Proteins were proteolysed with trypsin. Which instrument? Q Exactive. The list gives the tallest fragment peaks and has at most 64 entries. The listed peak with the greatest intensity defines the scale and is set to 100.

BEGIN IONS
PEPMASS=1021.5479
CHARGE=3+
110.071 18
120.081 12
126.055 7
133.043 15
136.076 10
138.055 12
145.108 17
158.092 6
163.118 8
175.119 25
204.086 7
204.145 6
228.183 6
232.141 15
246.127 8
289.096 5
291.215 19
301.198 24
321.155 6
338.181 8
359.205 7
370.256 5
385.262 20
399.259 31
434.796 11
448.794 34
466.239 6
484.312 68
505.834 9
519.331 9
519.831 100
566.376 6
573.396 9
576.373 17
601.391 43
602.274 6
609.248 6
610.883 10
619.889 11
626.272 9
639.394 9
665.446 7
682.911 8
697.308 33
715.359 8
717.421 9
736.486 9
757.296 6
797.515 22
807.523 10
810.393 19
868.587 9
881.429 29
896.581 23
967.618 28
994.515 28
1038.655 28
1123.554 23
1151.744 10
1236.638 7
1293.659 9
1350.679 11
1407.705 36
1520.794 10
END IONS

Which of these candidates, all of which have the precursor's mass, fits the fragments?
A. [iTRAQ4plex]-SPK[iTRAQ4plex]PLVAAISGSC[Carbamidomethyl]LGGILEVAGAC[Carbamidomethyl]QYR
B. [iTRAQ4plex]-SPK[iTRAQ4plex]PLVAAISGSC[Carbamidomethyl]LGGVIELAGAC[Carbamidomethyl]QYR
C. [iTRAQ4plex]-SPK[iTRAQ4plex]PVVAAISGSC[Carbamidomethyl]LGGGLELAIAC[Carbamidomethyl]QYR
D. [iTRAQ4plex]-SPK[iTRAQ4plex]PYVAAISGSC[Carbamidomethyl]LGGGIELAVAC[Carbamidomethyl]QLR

C ([iTRAQ4plex]-SPK[iTRAQ4plex]PVVAAISGSC[Carbamidomethyl]LGGGLELAIAC[Carbamidomethyl]QYR).

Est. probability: 99%
Peak identities:
| m/z | ion |
|---|---|
| 133.043 | immonium C(cam) |
| 136.076 | immonium Y |
| 145.108 | intact tag |
| 158.092 | y1-NH3 |
| 175.119 | y1 |
| 204.145 | a1 |
| 232.141 | b1 |
| 289.096 | C[Carbamidomethyl]Q internal |
| 301.198 | b3 2+ |
| 321.155 | y2-NH3 |
| 338.181 | y2 |
| 370.256 | PK[iTRAQ4plex] internal |
| 399.259 | b5 2+ |
| 448.794 | b6 2+ |
| 466.239 | y3 |
| 484.312 | b7 2+ |
| 519.831 | b8 2+ |
| 566.376 | PK[iTRAQ4plex]PV internal |
| 573.396 | a3 |
| 576.373 | b9 2+ |
| 601.391 | b3 |
| 609.248 | y4-NH3 |
| 610.883 | b10-H2O 2+ |
| 619.889 | b10 2+ |
| 626.272 | y4 |
| 639.394 | b11-H2O 2+ |
| 665.446 | PK[iTRAQ4plex]PVV internal |
| 682.911 | b12-H2O 2+ |
| 697.308 | y5 |
| 736.486 | PK[iTRAQ4plex]PVVA internal |
| 797.515 | b5 |
| 810.393 | y6 |
| 868.587 | a6 |
| 881.429 | y7 |
| 896.581 | b6 |
| 967.618 | b7 |
| 994.515 | y8 |
| 1038.655 | b8 |
| 1123.554 | y9 |
| 1151.744 | b9 |
| 1236.638 | y10 |
| 1293.659 | y11 |
| 1350.679 | y12 |
| 1407.705 | y13 |
| 1520.794 | y14 |